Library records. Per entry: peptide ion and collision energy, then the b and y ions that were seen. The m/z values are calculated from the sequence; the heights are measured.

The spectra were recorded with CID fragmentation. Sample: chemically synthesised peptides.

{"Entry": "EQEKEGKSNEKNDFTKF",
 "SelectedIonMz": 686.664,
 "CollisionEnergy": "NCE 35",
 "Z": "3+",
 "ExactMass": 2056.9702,
 "mz": [198.118, 258.108, 258.127, 294.181, 329.166, 351.159, 386.187, 387.151, 395.229, 415.206, 450.235, 514.756, 515.744, 542.297, 571.777, 580.265, 615.293, 644.289, 644.312, 657.324, 679.341, 701.310, 701.334, 707.852, 758.847, 771.367, 772.373, 829.405, 832.382, 836.420, 882.905, 899.462, 900.942, 916.437, 946.953, 964.971, 1028.505, 1030.480, 1142.548, 1159.523, 1229.580, 1287.618, 1357.675, 1414.696, 1516.687, 1543.739],
 "i": [1, 5, 5, 19, 1, 2, 1, 3, 7, 1, 9, 3, 3, 46, 19, 7, 27, 27, 27, 9, 1, 6, 6, 45, 41, 25, 47, 9, 22, 49, 100, 18, 39, 2, 23, 1, 5, 3, 6, 3, 3, 1, 1, 1, 1, 1],
 "label": ["y3²⁺", "b2", "b4²⁺", "y2", "y5²⁺", "b6²⁺", "y6²⁺", "b3", "y3", "b7²⁺", "y7²⁺", "y8²⁺", "b9²⁺", "y4", "y9²⁺", "b10²⁺", "y10²⁺", "b5", "b11²⁺", "y5", "y11²⁺", "b6", "b12²⁺", "y12²⁺", "b13²⁺", "y6", "y13²⁺", "b7", "b14²⁺", "y14²⁺", "b15²⁺", "y7", "y15²⁺", "b8", "b16²⁺", "y16²⁺", "y8", "b9", "y9", "b10", "y10", "b11", "y11", "y12", "b13", "y13"]}

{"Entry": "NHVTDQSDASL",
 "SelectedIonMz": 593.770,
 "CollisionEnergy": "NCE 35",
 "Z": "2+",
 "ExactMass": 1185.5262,
 "mz": [219.134, 252.109, 290.171, 348.159, 351.178, 391.675, 405.198, 449.188, 452.225, 484.707, 492.230, 528.223, 567.252, 620.289, 695.311, 735.316, 782.343, 836.363, 897.370, 935.432, 968.407, 1055.439],
 "i": [17, 1, 2, 1, 3, 1, 2, 6, 5, 25, 7, 100, 10, 3, 12, 3, 7, 2, 9, 1, 47, 8],
 "label": ["y2", "b2", "y3", "b6²⁺", "b3", "b7²⁺", "y4", "b8²⁺", "b4", "b9²⁺", "y5", "b10²⁺", "b5", "y6", "b6", "y7", "b7", "y8", "b8", "y9", "b9", "b10"]}

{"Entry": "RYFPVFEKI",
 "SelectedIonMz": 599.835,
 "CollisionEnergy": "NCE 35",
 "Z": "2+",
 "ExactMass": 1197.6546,
 "mz": [260.197, 282.650, 318.192, 320.172, 332.184, 389.239, 440.252, 467.240, 470.240, 521.784, 534.287, 536.308, 564.293, 635.376, 663.361, 732.429, 810.430, 879.497, 939.472, 1042.561, 1067.567],
 "i": [14, 1, 1, 1, 1, 4, 1, 18, 1, 1, 5, 10, 4, 5, 45, 7, 48, 1, 100, 1, 8],
 "label": ["y2", "b4²⁺", "y5²⁺", "b2", "b5²⁺", "y3", "y7²⁺", "b3", "b7²⁺", "y8²⁺", "b8²⁺", "y4", "b4", "y5", "b5", "y6", "b6", "y7", "b7", "y8", "b8"]}

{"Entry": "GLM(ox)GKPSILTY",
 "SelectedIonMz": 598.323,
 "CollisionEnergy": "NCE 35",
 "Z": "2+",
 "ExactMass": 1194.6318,
 "mz": [171.113, 182.081, 252.136, 283.129, 318.148, 344.178, 375.170, 396.213, 400.720, 411.242, 439.753, 457.262, 503.265, 507.786, 509.297, 513.270, 569.812, 687.349, 693.382, 800.433, 821.477, 878.498, 913.518, 1014.565, 1025.534],
 "i": [1, 13, 1, 57, 12, 1, 6, 12, 2, 17, 1, 4, 38, 66, 2, 38, 3, 3, 35, 35, 3, 33, 100, 31, 6],
 "label": ["b2", "y1", "b5²⁺", "y2", "b3", "b7²⁺", "b4", "y3", "b8²⁺", "y7²⁺", "y8²⁺", "b9²⁺", "b5", "b10²⁺", "y4", "y9²⁺", "y10²⁺", "b7", "y6", "b8", "y7", "y8", "b9", "b10", "y9"]}

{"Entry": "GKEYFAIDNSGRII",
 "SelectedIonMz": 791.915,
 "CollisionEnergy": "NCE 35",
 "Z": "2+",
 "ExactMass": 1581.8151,
 "mz": [315.166, 401.287, 405.213, 444.251, 458.309, 478.230, 545.341, 553.304, 563.264, 625.298, 634.835, 659.383, 669.826, 696.335, 699.357, 726.367, 763.404, 774.410, 809.419, 887.495, 924.446, 958.532, 1038.489, 1105.600, 1125.521, 1182.543, 1268.663, 1338.644, 1397.706],
 "i": [5, 4, 1, 2, 8, 10, 19, 1, 8, 22, 2, 48, 61, 27, 3, 100, 8, 100, 22, 50, 31, 73, 5, 47, 5, 2, 30, 3, 19],
 "label": ["b3", "y3", "b7²⁺", "y8²⁺", "y4", "b4", "y5", "y10²⁺", "b10²⁺", "b5", "y11²⁺", "y6", "b12²⁺", "b6", "y12²⁺", "b13²⁺", "y13²⁺", "y7", "b7", "y8", "b8", "y9", "b9", "y10", "b10", "b11", "y11", "b12", "y12"]}

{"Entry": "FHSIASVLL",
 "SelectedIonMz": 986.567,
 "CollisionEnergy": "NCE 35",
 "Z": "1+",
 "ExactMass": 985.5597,
 "mz": [285.135, 372.167, 431.286, 485.251, 502.324, 556.288, 615.408, 643.320, 702.440, 742.388, 839.499, 855.472],
 "i": [2, 1, 1, 2, 1, 14, 2, 8, 2, 72, 1, 100],
 "label": ["b2", "b3", "y4", "b4", "y5", "b5", "y6", "b6", "y7", "b7", "y8", "b8"]}